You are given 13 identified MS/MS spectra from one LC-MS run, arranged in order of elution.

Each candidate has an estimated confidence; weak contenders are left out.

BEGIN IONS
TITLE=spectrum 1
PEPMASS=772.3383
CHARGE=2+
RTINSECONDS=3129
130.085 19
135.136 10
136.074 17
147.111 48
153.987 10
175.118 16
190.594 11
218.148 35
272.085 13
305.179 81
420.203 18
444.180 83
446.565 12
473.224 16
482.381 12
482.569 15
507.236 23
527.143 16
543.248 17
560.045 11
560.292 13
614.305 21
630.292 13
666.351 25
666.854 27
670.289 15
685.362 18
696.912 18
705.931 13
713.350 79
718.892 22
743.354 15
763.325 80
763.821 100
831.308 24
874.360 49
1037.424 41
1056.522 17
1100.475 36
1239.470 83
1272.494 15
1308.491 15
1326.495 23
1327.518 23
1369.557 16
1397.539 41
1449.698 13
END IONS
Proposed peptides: {"RDGDVAVC[+58.0055]YSDSAK": "90%"}
Fragment annotation: y1 = 147.11 | y2 = 218.15 | y3 = 305.18 | y4 = 420.20 | y5 = 507.24 | y6 = 670.29 | y7 = 831.31 | y10 = 1100.48 | b4 = 444.18 | b5 = 543.25 | b7 = 713.35 | b8 = 874.36 | b9 = 1037.42 | b11 = 1239.47 | b12 = 1326.50 | b13 = 1397.54 | y1-NH3 = 130.09 | y13-H2O = 1369.56 | b12-H2O = 1308.49 | precursor-H2O^2 = 763.33 | precursor-NH3^2 = 763.82 | immonium Y = 136.07

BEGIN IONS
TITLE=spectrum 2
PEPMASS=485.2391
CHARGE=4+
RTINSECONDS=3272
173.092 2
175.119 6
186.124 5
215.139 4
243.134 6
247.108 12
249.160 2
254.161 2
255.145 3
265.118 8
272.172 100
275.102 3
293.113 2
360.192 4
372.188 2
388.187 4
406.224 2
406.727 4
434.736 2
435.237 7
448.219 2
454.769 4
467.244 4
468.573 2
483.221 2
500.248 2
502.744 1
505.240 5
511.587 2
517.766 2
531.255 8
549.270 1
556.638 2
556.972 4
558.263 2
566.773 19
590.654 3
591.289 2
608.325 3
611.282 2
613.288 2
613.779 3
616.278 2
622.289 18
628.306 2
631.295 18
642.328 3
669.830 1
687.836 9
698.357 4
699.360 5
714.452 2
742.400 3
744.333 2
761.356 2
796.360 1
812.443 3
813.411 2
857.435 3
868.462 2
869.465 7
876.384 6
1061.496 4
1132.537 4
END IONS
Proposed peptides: {"EYIEAGKDQQGKGFDPR": "90%"}
Fragment annotation: y1 = 175.12 | y2 = 272.17 | y5 = 591.29 | y6^2 = 360.19 | y13^3 = 468.57 | y14^3 = 511.59 | b2 = 293.11 | y2-H2O = 254.16 | y2-NH3 = 255.15 | b2-H2O = 275.10 | b3-H2O = 388.19 | a2 = 265.12 | internal-KDQ = 372.19 | internal-KGFD = 448.22 | internal-KDQQ = 500.25

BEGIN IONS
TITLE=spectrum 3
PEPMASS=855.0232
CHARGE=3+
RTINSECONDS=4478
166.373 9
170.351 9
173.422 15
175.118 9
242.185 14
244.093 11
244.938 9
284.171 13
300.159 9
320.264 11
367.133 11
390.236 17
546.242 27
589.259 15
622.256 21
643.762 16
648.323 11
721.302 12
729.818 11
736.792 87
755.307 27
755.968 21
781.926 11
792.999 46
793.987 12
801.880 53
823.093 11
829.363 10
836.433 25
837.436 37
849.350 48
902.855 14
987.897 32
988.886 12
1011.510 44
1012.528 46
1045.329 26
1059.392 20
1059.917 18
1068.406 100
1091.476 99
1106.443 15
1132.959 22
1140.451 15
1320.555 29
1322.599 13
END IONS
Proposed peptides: {"ADLKC[+58.0055]GIC[+58.0055]GEHGGDPSSVEFC[+58.0055]HK": "90%"}
Fragment annotation: y2 = 284.17 | y5 = 721.30 | y9 = 1091.48 | y9^2 = 546.24 | y12 = 1320.56 | y16^2 = 902.86 | y18^2 = 987.90 | y19^2 = 1068.41 | y20^3 = 755.31 | y21^3 = 793.00 | b3 = 300.16 | b5 = 589.26 | b10 = 1106.44 | b11^2 = 622.26 | b14^2 = 736.79 | b21^2 = 1140.45 | y19-H2O^2 = 1059.39 | y19-NH3^2 = 1059.92 | precursor-NH3^3 = 849.35 | internal-LK = 242.19 | internal-HGGD = 367.13

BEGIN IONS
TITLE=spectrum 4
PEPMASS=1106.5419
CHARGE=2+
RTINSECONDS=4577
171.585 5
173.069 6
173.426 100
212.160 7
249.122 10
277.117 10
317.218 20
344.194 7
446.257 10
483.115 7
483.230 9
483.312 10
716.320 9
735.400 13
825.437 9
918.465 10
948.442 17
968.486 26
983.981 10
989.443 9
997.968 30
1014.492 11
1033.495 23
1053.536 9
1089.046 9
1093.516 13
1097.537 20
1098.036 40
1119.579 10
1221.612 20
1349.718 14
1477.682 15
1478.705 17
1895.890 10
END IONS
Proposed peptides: {"FETGEGLEKKNEDFAAEVAK": "90%"}
Fragment annotation: y3 = 317.22 | y4 = 446.26 | y7 = 735.40 | y10 = 1093.52 | y11 = 1221.61 | y12 = 1349.72 | y18^2 = 968.49 | b2 = 277.12 | b10 = 1119.58 | b13 = 1477.68 | b17 = 1895.89 | b17^2 = 948.44 | b18^2 = 997.97 | b19^2 = 1033.50 | b7-H2O = 716.32 | b18-NH3^2 = 989.44 | a2 = 249.12 | precursor-H2O^2 = 1097.54 | precursor-NH3^2 = 1098.04

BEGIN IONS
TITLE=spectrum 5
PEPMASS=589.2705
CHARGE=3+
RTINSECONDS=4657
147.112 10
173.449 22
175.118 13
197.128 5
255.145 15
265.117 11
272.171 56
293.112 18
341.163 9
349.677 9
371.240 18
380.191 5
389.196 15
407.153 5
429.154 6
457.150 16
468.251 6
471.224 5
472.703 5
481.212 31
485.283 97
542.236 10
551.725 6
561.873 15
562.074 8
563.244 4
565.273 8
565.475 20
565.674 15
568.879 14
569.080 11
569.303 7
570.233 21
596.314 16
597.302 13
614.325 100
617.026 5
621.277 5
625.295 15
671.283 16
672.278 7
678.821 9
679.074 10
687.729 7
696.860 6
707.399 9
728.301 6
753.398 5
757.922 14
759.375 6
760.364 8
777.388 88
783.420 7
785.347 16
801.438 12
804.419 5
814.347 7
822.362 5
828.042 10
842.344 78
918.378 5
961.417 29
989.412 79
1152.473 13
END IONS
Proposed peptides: {"AC[+58.0055]SHITGGGFYENVPR": "90%"}
Fragment annotation: y1 = 175.12 | y2 = 272.17 | y3 = 371.24 | y4 = 485.28 | y5 = 614.33 | y6 = 777.39 | y6^2 = 389.20 | b4 = 457.15 | b5 = 570.23 | b6 = 671.28 | b7 = 728.30 | b9 = 842.34 | b10 = 989.41 | b11 = 1152.47 | y2-NH3 = 255.15 | y4-NH3 = 468.25 | y5-H2O = 596.31 | y5-NH3 = 597.30 | y6-H2O = 759.38 | y6-NH3 = 760.36 | y6-H2O^2 = 380.19 | a4 = 429.15 | a5 = 542.24 | a9 = 814.35 | a10 = 961.42 | internal-VP = 197.13 | internal-YE-CO = 265.12 | internal-YE = 293.11 | internal-YEN = 407.15

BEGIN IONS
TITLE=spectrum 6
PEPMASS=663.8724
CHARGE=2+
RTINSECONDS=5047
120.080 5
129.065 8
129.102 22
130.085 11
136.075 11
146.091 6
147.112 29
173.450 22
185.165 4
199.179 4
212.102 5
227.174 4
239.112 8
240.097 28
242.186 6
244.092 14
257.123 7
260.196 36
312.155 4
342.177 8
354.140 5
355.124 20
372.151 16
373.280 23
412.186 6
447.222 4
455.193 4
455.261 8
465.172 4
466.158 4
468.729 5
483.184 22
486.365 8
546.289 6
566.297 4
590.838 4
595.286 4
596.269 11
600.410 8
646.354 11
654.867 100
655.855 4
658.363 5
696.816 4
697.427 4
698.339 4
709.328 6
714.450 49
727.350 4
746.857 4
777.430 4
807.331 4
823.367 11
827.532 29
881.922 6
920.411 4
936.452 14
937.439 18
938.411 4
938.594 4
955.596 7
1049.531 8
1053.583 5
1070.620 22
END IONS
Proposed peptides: {"QQDQINNIILK": "99%"}
Fragment annotation: y1 = 147.11 | y2 = 260.20 | y3 = 373.28 | y4 = 486.37 | y5 = 600.41 | y6 = 714.45 | y7 = 827.53 | y8 = 955.60 | y9 = 1070.62 | b2 = 257.12 | b3 = 372.15 | y1-H2O = 129.10 | y1-NH3 = 130.09 | y2-H2O = 242.19 | y6-NH3 = 697.43 | y9-NH3 = 1053.58 | y10-H2O^2 = 590.84 | b2-H2O = 239.11 | b2-NH3 = 240.10 | b3-H2O = 354.14 | b3-NH3 = 355.12 | b4-NH3 = 483.18 | b5-H2O = 595.29 | b5-NH3 = 596.27 | b6-H2O = 709.33 | b7-H2O = 823.37 | b8-H2O = 936.45 | b8-NH3 = 937.44 | b9-H2O = 1049.53 | precursor-H2O^2 = 654.87 | internal-II-CO = 199.18 | internal-II = 227.17 | internal-QD = 244.09 | internal-INN = 342.18 | internal-INNI = 455.26

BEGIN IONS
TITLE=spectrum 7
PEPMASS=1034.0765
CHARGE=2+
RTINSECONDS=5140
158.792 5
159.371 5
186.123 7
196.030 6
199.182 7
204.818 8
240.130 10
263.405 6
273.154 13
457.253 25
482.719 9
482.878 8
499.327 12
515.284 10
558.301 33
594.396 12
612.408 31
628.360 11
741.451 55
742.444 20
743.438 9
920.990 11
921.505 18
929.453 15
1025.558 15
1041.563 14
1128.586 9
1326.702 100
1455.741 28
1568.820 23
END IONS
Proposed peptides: {"ILSGKLEPTSGEIAITPGQR": "90%"}
Fragment annotation: y4 = 457.25 | y5 = 558.30 | y10 = 1041.56 | y11 = 1128.59 | y13 = 1326.70 | y14 = 1455.74 | y15 = 1568.82 | y18^2 = 920.99 | b5 = 499.33 | b6 = 612.41 | b7 = 741.45 | b6-H2O = 594.40 | a2 = 199.18 | precursor-NH3^2 = 1025.56 | internal-GK = 186.12 | internal-SGK = 273.15

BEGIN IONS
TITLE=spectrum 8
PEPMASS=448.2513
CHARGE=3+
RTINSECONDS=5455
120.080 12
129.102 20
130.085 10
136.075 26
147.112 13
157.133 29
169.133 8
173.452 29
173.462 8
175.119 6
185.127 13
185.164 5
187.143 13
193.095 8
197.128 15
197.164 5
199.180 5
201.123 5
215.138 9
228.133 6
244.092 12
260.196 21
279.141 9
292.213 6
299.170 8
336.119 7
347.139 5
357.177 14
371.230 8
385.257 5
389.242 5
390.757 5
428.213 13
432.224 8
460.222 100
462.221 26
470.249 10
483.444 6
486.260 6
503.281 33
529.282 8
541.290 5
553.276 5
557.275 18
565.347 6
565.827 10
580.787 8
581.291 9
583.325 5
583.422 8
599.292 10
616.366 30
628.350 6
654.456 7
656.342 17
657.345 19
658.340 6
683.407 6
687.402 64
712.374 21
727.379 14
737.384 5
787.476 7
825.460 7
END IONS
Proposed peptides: {"KGC[+58.0055]LPVALNELK": "90%"}
Fragment annotation: y1 = 147.11 | y2 = 260.20 | y3 = 389.24 | y4 = 503.28 | y5 = 616.37 | y6 = 687.40 | b3 = 347.14 | b4 = 460.22 | b5 = 557.28 | b5^2 = 279.14 | b6 = 656.34 | b7 = 727.38 | y1-H2O = 129.10 | y1-NH3 = 130.09 | y3-H2O = 371.23 | y4-NH3 = 486.26 | a4 = 432.22 | a5 = 529.28 | a6 = 628.35 | internal-AL-CO = 157.13 | internal-PV-CO = 169.13 | internal-AL = 185.13 | internal-PV = 197.13 | internal-LN = 228.13 | internal-NE = 244.09 | internal-ALN = 299.17 | internal-LNE = 357.18 | internal-ALNE = 428.21

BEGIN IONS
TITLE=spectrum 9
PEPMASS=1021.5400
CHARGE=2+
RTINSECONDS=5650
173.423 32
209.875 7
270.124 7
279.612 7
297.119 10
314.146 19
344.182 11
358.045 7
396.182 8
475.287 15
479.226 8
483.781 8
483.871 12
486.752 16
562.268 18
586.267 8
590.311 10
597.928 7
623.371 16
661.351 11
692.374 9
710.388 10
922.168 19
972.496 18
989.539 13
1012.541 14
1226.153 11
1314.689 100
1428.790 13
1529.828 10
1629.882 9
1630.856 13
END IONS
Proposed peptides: {"QGQVTTLPEVNTIADGTAVK": "90%"}
Fragment annotation: y5 = 475.29 | y6 = 590.31 | y7 = 661.35 | y13 = 1314.69 | y16 = 1629.88 | b3 = 314.15 | y10-NH3 = 972.50 | y10-NH3^2 = 486.75 | b3-NH3 = 297.12 | b7-H2O = 710.39 | precursor-H2O^2 = 1012.54

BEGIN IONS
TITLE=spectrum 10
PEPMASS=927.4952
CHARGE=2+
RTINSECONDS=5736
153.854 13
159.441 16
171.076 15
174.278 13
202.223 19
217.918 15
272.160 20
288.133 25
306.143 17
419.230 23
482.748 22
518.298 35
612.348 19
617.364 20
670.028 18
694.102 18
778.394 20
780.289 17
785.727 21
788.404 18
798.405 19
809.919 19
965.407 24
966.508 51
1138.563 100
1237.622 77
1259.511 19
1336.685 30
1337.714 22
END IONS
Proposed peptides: {"FSALVVVGDGNGHVGAGLGK": "90%"}
Fragment annotation: y11 = 966.51 | y13 = 1138.56 | y14 = 1237.62 | y15 = 1336.69 | b3 = 306.14 | b4 = 419.23 | b5 = 518.30 | b6 = 617.36 | b3-H2O = 288.13 | internal-SAL = 272.16

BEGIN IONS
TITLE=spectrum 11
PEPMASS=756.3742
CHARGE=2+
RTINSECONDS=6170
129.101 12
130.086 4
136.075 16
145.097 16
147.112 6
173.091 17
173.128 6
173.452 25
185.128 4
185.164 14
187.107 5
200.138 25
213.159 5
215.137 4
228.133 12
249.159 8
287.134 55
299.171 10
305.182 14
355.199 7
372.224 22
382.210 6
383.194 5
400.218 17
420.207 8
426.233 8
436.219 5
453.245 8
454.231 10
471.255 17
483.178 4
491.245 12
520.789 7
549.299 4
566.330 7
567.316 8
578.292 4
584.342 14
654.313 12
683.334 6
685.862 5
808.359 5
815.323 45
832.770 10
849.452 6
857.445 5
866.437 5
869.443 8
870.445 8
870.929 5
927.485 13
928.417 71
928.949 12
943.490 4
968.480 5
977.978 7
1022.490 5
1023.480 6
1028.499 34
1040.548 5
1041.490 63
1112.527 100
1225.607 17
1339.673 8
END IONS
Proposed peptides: {"TANIALIC[+58.0055]YADGTK": "90%"}
Fragment annotation: y1 = 147.11 | y3 = 305.18 | y4 = 420.21 | y5 = 491.25 | y6 = 654.31 | y7 = 815.32 | y8 = 928.42 | y9 = 1041.49 | y10 = 1112.53 | y11 = 1225.61 | b2 = 173.09 | b3 = 287.13 | b4 = 400.22 | b5 = 471.26 | b6 = 584.34 | y1-H2O = 129.10 | y1-NH3 = 130.09 | y9-H2O = 1023.48 | b4-H2O = 382.21 | b4-NH3 = 383.19 | b5-H2O = 453.25 | b5-NH3 = 454.23 | b6-H2O = 566.33 | b6-NH3 = 567.32 | a2 = 145.10 | a4 = 372.22 | internal-IA = 185.13 | internal-NI-CO = 200.14 | internal-NI = 228.13 | internal-ANI = 299.17 | immonium Y = 136.08

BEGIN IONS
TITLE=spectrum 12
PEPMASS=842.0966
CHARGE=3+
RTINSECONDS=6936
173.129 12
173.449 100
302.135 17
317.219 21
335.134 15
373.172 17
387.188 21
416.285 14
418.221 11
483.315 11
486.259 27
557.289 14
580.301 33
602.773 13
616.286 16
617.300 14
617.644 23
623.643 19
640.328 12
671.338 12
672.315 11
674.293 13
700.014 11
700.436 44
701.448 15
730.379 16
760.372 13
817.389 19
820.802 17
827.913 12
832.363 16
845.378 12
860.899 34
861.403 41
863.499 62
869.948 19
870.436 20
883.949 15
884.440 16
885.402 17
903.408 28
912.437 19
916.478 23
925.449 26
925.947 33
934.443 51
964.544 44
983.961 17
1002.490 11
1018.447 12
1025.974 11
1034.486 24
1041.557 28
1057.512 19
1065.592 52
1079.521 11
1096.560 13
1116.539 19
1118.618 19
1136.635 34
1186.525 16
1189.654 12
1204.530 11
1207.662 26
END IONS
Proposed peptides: {"VSDALATEDSQSLAATTYGNIVAVK": "99%"}
Fragment annotation: y3 = 317.22 | y4 = 416.29 | y7 = 700.44 | y8 = 863.50 | y9 = 964.54 | y10 = 1065.59 | y11 = 1136.64 | y12 = 1207.66 | b3 = 302.14 | b4 = 373.17 | b5 = 486.26 | b6 = 557.29 | b12 = 1204.53 | y11-H2O = 1118.62 | y12-H2O = 1189.65 | y18-NH3^2 = 925.45 | b7-H2O = 640.33 | b12-H2O = 1186.53 | internal-YGN = 335.13 | internal-SDAL = 387.19 | y18-NH3^2 iso1 = 925.95

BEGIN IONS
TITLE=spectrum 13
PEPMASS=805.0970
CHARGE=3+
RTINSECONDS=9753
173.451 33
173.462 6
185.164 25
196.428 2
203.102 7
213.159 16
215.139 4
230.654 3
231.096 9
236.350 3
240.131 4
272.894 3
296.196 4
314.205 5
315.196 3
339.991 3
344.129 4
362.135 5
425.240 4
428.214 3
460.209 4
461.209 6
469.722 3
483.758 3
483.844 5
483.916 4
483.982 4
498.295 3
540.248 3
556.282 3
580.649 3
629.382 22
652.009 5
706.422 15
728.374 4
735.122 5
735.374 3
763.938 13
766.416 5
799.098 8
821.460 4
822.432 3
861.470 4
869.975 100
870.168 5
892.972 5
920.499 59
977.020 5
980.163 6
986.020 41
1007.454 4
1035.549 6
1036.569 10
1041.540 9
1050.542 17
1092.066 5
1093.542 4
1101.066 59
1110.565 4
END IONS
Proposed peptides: {"VLTEMTPDDVIQTLLDAGLRGR": "90%"}
Fragment annotation: y6 = 629.38 | y6^2 = 315.20 | y13^2 = 706.42 | y14^2 = 763.94 | y16^2 = 869.98 | y17^2 = 920.50 | y18^2 = 986.02 | y19^2 = 1050.54 | y20^2 = 1101.07 | b2 = 213.16 | b3 = 314.21 | y16-NH3^2 = 861.47 | y18-H2O^2 = 977.02 | y19-H2O^2 = 1041.54 | y20-H2O^2 = 1092.07 | b3-H2O = 296.20 | b4-H2O = 425.24 | b5-H2O = 556.28 | a2 = 185.16 | precursor-H2O^3 = 799.10 | internal-TE-CO = 203.10 | internal-LT = 215.14 | internal-TE = 231.10 | internal-TEM-H2O = 344.13 | internal-TEM = 362.14

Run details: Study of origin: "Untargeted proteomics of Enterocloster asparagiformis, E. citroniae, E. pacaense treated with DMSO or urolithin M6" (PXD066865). Conditions of this sample: material: cell lysate; treatment: vehicle (DMSO); time: 4 h. Protease used: trypsin. MS instrument: Orbitrap Fusion.